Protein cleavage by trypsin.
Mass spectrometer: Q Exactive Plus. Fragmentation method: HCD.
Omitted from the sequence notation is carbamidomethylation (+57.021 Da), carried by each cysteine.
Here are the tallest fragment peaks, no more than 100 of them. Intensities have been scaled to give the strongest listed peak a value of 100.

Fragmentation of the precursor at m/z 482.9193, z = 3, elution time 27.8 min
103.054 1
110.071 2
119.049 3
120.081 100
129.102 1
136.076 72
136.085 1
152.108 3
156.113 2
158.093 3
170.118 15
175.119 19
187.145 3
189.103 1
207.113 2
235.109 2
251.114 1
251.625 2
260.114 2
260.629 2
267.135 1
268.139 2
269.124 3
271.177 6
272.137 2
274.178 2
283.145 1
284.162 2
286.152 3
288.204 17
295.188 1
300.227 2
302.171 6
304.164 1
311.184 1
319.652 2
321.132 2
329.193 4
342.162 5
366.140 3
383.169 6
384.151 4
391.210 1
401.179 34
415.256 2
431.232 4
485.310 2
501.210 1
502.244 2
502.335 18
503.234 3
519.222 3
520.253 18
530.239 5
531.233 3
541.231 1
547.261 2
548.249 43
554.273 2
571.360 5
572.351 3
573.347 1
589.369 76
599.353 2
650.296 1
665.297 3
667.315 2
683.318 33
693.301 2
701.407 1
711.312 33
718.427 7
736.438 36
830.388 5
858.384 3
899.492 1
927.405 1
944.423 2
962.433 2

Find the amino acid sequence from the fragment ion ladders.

Taking the precursor at m/z 482.9193 with its charge of 3+, we get a neutral mass of 1445.736 Da.

Take water plus a proton (19.018) as the start and read the y series from the C-terminus:
y1 175.119: +156.101 = R
y2 288.204: +113.085 = L/I
y(n) 502.335: +214.131 = a gap that fits L/I + T (order open)
y(n) 589.369: +87.034 = S
y(n) 736.438: +147.069 = F
Spacing between the final y ion and MH+: 710.31 = a gap, left open

With a proton (1.007) as the starting point, the b ladder from the N-terminus reads:
b2 286.152: +285.145 = a gap that fits E + R, or V + W (order open)
b3 401.179: +115.027 = D
b4 548.249: +147.070 = F
b5 711.312: +163.063 = Y
b6 858.384: +147.072 = F

Combined: <gap 285.145>DFYFS<gap 214.131>LR. These steps give only the mass of each gap. Leu and Ile weigh the same, so both are written L.

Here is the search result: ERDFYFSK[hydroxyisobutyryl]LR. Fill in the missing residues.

285.145 Da is ER, whose residues add up to 285.144.
214.131 Da is K[hydroxyisobutyryl], whose residues add up to 214.132.
Whole peptide: calculated 1445.730 Da, measured 1445.736.

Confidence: fairly confident
Annotation: 120.081 (Imm-F), 136.076 (Imm-Y), 158.093 (y1-NH3), 175.119 (y1), 207.113 (int(FS-CO)), 235.109 (int(FS)), 268.139 (b2-H2O), 269.124 (b2-NH3), 271.177 (y2-NH3), 272.137 (int(RD)), 274.178 (int(SK[hydroxyisobutyryl]-CO)), 284.162 (int(SK[hydroxyisobutyryl]-H2O)), 286.152 (b2), 288.204 (y2), 295.188 (y4++), 302.171 (int(SK[hydroxyisobutyryl])), 383.169 (b3-H2O), 384.151 (b3-NH3), 401.179 (b3), 415.256 (int(SK[hydroxyisobutyryl]L)), 485.310 (y3-NH3), 502.335 (y3), 520.253 (a4), 530.239 (b4-H2O), 548.249 (b4), 571.360 (y4-H2O), 589.369 (y4), 683.318 (a5), 693.301 (b5-H2O), 711.312 (b5), 718.427 (y5-H2O), 736.438 (y5), 830.388 (a6), 858.384 (b6), 927.405 (b7-H2O)